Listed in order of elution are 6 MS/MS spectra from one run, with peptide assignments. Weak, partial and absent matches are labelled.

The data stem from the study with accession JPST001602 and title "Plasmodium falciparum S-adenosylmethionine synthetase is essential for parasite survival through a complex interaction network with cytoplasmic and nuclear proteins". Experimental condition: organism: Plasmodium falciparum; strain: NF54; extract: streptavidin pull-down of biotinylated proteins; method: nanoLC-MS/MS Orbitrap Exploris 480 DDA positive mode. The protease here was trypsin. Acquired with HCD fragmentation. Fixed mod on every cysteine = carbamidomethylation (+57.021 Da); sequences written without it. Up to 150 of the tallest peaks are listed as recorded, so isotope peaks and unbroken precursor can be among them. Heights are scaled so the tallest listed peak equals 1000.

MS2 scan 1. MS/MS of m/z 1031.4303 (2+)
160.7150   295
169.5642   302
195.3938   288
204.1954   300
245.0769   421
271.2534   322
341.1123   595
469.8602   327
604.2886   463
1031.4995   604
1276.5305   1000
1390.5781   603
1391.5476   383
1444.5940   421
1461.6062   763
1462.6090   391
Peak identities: 604.2886 y5 | 1276.5305 y11 | 1390.5781 y12 +N | 1461.6062 y13 +A | 1444.5940 y13-NH3 | 341.1123 b3-H2O | 245.0769 internal DE | 1462.6090 y13 M+1
Candidates:
1. ENDELANGNEENENDEVK, 60%

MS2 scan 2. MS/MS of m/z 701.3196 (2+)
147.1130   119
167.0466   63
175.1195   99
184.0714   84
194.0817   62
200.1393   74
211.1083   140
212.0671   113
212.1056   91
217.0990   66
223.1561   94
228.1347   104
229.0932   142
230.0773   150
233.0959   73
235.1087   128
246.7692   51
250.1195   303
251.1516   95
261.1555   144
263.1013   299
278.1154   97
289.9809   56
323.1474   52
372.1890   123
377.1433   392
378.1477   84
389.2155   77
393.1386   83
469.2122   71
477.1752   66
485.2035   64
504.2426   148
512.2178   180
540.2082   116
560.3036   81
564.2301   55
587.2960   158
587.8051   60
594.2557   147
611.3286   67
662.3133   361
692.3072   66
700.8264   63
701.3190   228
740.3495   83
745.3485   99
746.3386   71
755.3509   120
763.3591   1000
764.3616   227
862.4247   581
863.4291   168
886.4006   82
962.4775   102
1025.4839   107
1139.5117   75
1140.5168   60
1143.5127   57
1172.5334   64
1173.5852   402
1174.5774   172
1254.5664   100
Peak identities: 147.1130 y1 +K | 261.1555 y2 +N | 389.2155 y3 +Q | 504.2426 y4 +D | 662.3133 y6 +GT | 763.3591 y7 +T | 862.4247 y8 +V | 1025.4839 y9 +Y | 1139.5117 y10 +N | 1254.5664 y11 +D | 263.1013 b2 +FD | 377.1433 b3 +N | 540.2082 b4 +Y | 372.1890 y3-NH3 | 323.1474 y6-NH3++ | 745.3485 y7-H2O | 746.3386 y7-NH3 | 235.1087 a2 | 692.3072 parent-H2O++ | 701.3190 parent++ | 230.0773 internal DN | 250.1195 internal NY-CO | 278.1154 internal NY | 393.1386 internal DNY | 378.1477 b3 M+1 | 764.3616 y7 M+1 | 863.4291 y8 M+1 | 1140.5168 y10 M+1
Candidates:
1. FDNYVTGTDQNK, 99%
Modified residues: none
Chemical formula: C60H88N16O23
Precursor mass error: +2.7 ppm
Bond coverage: 10 of 11

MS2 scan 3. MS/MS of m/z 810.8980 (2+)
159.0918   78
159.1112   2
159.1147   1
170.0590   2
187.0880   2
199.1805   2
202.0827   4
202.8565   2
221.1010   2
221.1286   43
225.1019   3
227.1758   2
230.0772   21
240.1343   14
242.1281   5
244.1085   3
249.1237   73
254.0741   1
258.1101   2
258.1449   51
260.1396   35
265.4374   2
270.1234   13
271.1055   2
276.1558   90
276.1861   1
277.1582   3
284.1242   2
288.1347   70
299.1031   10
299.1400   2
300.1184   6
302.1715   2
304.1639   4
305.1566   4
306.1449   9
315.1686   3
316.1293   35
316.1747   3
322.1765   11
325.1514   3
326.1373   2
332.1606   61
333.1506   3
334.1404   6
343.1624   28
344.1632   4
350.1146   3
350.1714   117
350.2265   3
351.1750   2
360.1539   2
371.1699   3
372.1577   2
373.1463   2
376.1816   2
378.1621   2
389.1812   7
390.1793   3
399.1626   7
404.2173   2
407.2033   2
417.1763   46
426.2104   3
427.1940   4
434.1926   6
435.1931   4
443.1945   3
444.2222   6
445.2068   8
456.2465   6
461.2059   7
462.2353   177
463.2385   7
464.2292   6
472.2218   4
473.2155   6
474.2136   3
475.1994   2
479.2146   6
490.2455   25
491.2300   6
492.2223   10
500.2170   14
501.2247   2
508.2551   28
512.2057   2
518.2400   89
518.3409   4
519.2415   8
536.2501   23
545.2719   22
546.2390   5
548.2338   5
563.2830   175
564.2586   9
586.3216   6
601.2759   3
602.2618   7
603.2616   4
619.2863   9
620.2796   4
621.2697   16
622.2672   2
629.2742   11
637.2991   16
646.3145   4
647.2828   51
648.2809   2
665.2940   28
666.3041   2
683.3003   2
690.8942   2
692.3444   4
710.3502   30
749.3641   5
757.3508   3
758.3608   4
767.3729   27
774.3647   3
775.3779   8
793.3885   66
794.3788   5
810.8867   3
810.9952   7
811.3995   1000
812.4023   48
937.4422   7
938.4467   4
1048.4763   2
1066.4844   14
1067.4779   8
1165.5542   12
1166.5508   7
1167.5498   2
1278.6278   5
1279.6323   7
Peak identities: 276.1558 y2 +EK | 404.2173 y3 +Q | 646.3145 y5 +QN | 774.3647 y6 +Q | 937.4422 y7 +Y | 1066.4844 y8 +E | 1165.5542 y9 +V | 1278.6278 y10 +L | 230.0772 b2 +ND | 343.1624 b3 +I | 456.2465 b4 +L | 258.1449 y2-H2O | 757.3508 y6-NH3 | 1048.4763 y8-H2O | 325.1514 b3-H2O | 326.1373 b3-NH3 | 202.0827 a2 | 315.1686 a3 | 277.1582 y2 M+1 | 344.1632 b3 M+1 | 938.4467 y7 M+1 | 1166.5508 y9 M+1 | 1167.5498 y9 M+2 | 1279.6323 y10 M+1
Candidates:
1. NDILVEYQQNQEK, 90%
Modified residues: none
Chemical formula: C69H109N19O26
Precursor mass error: +1.4 ppm
Bond coverage: 9 of 12

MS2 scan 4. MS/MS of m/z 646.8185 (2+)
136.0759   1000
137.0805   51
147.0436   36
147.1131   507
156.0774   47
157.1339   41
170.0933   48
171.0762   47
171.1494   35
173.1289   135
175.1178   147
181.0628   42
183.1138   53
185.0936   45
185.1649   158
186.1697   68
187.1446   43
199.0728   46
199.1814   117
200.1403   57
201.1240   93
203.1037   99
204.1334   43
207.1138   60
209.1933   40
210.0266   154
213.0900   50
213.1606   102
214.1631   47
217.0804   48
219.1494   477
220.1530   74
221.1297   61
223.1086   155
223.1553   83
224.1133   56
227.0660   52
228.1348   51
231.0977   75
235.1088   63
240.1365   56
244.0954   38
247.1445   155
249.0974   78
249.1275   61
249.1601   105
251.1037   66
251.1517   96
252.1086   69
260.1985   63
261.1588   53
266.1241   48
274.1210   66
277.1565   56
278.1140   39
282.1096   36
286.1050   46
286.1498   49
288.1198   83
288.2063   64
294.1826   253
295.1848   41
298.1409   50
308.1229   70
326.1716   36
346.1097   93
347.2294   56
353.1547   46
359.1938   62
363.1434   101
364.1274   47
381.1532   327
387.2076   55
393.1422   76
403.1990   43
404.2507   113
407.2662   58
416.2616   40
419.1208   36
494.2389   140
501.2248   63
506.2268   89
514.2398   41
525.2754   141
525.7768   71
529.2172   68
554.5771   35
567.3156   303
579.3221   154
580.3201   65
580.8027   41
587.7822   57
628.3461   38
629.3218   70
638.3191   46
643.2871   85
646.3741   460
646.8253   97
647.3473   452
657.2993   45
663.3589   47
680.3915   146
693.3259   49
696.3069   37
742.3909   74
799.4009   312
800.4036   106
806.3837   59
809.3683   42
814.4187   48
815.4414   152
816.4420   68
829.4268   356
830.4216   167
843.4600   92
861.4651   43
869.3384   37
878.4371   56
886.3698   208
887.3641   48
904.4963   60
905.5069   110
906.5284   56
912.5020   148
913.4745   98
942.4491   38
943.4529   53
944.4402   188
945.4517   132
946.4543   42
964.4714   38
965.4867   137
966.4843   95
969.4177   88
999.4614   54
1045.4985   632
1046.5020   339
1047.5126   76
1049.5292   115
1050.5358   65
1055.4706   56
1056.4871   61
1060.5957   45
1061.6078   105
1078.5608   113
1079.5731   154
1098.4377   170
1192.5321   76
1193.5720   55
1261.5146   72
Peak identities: 147.1131 y1 +K | 294.1826 y2 +F | 407.2662 y3 +I | 799.4009 y6 +YND | 525.2754 y8++ +HI | 244.0954 b2 +DQ | 381.1532 b3 +H | 494.2389 b4 +I | 657.2993 b5 +Y | 886.3698 b7 +ND | 999.4614 b8 +I | 277.1565 y2-NH3 | 227.0660 b2-NH3 | 363.1434 b3-H2O | 364.1274 b3-NH3 | 869.3384 b7-NH3 | 353.1547 a3 | 393.1422 internal YND | 506.2268 internal IYND | 136.0759 imm(Y) | 137.0805 imm(Y) M+1 | 295.1848 y2 M+1 | 525.7768 y8++ M+1 | 800.4036 y6 M+1
Candidates:
1. DQHIYNDIFK, 99%
Modified residues: none
Chemical formula: C59H85N15O18
Precursor mass error: +2.1 ppm
Bond coverage: 7 of 9
Probable co-eluting peptide: YNNHPIDDEYIYGSLK [z=3] - 260.1985 y2 | 278.1140 b2 | 347.2294 y3 | 404.2507 y4 | 529.2172 b4 | 567.3156 y5 | 843.4600 y7 | 1261.5146 b10

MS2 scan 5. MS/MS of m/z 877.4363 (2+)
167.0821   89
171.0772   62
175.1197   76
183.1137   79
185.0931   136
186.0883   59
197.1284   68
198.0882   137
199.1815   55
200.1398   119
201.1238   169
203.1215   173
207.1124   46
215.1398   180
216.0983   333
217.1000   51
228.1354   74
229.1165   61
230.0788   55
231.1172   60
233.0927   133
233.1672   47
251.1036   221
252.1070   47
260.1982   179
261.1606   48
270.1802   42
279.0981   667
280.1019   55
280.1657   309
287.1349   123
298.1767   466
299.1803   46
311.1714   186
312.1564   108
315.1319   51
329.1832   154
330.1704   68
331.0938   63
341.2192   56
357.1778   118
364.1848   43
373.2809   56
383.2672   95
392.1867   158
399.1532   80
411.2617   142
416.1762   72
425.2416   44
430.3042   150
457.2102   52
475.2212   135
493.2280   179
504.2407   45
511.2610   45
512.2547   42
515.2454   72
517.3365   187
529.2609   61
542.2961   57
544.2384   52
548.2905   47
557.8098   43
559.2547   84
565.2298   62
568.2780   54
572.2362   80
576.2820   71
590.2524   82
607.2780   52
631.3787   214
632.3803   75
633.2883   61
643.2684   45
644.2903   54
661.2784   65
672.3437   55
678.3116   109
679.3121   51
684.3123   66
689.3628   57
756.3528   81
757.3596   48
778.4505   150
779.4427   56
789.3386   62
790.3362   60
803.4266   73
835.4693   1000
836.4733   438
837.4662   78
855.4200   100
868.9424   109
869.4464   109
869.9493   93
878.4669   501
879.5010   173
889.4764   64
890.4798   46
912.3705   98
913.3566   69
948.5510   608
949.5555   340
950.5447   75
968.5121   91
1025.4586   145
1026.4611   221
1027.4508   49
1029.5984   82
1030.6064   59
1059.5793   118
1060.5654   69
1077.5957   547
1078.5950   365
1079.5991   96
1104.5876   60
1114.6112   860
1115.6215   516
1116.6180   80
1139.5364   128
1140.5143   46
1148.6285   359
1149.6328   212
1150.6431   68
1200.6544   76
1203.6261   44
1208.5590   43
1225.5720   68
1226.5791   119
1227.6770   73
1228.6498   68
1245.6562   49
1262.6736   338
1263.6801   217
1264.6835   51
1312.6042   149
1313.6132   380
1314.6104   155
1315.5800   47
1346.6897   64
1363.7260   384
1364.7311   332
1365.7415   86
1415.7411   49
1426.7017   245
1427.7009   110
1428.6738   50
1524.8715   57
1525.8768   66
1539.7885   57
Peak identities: 175.1197 y1 +R | 568.2780 y4 +ETY | 912.3705 y7 +NDD | 1025.4586 y8 +I | 1225.5720 y10 +SI | 1312.6042 y11 +S | 216.0983 b2 +QS | 329.1832 b3 +I | 198.0882 b2-H2O | 311.1714 b3-H2O | 312.1564 b3-NH3 | 425.2416 b4-NH3 | 217.1000 b2 M+1
Candidates:
1. QSIISSIINDDETYR, 90%
Modified residues: none
Chemical formula: C74H120N20O29
Precursor mass error: +2.9 ppm
Bond coverage: 8 of 14

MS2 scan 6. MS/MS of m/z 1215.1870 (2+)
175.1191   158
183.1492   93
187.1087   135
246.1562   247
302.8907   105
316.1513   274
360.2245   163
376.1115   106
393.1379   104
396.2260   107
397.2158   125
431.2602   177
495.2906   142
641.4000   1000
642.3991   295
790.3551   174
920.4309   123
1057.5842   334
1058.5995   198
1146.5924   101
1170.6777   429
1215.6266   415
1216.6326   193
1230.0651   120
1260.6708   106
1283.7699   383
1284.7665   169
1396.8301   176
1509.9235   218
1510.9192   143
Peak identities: 360.2245 y3 +NVK | 431.2602 y4 +A | 641.4000 y6 +PI | 1057.5842 y10 | 1170.6777 y11 +L | 1283.7699 y12 +L | 1396.8301 y13 +L | 1509.9235 y14 +L | 187.1087 b2 +SV | 316.1513 b3 +E | 920.4309 b8 | 1146.5924 b10 +LL | 397.2158 b4-H2O | 393.1379 internal YND | 396.2260 internal PIAN | 495.2906 internal PIANV | 642.3991 y6 M+1 | 1284.7665 y12 M+1 | 1510.9192 y14 M+1
Candidates:
1. SVEVYNDILLLLSDTIPIANVK, 90%
Modified residues: none
Chemical formula: C111H185N25O35
Precursor mass error: +5.3 ppm
Bond coverage: 10 of 21